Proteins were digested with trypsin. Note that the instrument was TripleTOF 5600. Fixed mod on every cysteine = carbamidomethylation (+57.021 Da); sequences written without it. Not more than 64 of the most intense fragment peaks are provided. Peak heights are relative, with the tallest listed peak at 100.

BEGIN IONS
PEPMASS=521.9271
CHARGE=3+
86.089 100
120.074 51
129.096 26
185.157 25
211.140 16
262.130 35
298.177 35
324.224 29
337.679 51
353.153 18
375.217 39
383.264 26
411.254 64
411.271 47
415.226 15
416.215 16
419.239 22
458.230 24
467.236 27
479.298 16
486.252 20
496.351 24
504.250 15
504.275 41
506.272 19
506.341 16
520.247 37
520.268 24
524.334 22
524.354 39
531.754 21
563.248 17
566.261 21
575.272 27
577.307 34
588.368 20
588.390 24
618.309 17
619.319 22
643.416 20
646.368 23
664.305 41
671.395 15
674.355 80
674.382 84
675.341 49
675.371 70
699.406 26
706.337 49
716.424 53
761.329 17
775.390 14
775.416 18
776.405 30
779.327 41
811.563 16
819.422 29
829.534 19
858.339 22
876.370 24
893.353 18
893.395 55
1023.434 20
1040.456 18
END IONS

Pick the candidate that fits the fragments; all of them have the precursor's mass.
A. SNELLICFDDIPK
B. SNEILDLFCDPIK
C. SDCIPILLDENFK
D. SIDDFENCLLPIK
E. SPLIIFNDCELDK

E; SPLIIFNDCELDK.

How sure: almost certain
Annotation:
ion	m/z
y3	375.217
y4	504.275
y5	664.305
y6	779.327
y7	893.353
y8	1040.456
b3	298.177
b4	411.254
b5	524.354
y4-H2O	486.252
b5-H2O	506.341
a4	383.264
a5	496.351